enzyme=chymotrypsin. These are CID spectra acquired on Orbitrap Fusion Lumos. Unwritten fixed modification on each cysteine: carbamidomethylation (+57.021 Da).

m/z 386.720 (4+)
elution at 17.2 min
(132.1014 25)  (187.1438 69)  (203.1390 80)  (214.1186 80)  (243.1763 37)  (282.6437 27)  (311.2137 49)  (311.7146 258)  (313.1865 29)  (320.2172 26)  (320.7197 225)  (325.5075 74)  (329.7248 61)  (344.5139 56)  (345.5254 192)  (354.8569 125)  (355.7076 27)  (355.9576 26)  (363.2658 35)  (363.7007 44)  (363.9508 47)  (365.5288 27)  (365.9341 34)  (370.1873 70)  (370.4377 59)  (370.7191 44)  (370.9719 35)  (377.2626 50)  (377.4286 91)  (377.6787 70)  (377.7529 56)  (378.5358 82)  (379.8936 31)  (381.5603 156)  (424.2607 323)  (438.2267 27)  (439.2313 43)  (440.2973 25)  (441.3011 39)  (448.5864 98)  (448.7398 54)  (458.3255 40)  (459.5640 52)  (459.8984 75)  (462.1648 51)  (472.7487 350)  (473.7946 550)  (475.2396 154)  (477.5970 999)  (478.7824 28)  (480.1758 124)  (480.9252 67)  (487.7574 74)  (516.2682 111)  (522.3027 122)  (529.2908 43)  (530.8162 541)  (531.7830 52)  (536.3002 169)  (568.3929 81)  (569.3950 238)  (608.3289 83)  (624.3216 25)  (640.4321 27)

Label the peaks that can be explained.
- y4++, 282.6437
- y7++ +NAK, 439.2313
- y8++ +P, 487.7574
- y8+++, 325.5075
- y9++ +G, 516.2682
- y9+++, 344.5139
- y11++ +AI, 608.3289
- y12+++ +K, 448.5864
- y13+++ +S, 477.5970
- prec-CH4SO++++, 370.7191
- prec-CH4SO++++ M+1, 370.9719

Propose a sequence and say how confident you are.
{"ISKAIGPNAKIERM(ox)": "very high"}

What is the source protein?
FAD-binding domain-containing protein (CHLRE_16g690431v5, A8JAG1), residues 315 to 328.